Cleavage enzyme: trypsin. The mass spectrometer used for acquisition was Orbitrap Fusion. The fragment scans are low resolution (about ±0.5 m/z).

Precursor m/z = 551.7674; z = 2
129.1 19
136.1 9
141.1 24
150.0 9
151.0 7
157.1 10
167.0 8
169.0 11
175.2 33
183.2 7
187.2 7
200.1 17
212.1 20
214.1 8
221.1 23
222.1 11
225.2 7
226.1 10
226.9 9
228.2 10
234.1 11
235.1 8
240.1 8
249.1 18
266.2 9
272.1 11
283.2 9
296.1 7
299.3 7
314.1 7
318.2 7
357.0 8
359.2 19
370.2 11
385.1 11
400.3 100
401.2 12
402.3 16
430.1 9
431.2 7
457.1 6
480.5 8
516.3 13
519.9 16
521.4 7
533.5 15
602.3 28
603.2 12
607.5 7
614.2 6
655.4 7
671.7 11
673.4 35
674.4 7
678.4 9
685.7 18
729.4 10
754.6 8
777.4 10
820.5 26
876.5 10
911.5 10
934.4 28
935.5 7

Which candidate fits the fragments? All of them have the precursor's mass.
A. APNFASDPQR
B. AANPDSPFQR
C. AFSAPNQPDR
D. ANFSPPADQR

Option A. How many b and y ions does each candidate match? 10 for A, 3 for B, 2 for C and 4 for D.

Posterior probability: 99%
Fragment annotation:
  400.3 y3
  673.4 y6
  175.2 y1
  934.4 y8
  602.3 y5
  820.5 y7
  141.1 a2
  402.3 a4
  516.3 y9(2+)
  401.2 y3 isotope
  603.2 y5 isotope
  169.0 b2
  157.1 y1-H2O
  266.2 b3-NH3
  283.2 b3
  935.5 y8 isotope
  674.4 y6 isotope
  655.4 y6-H2O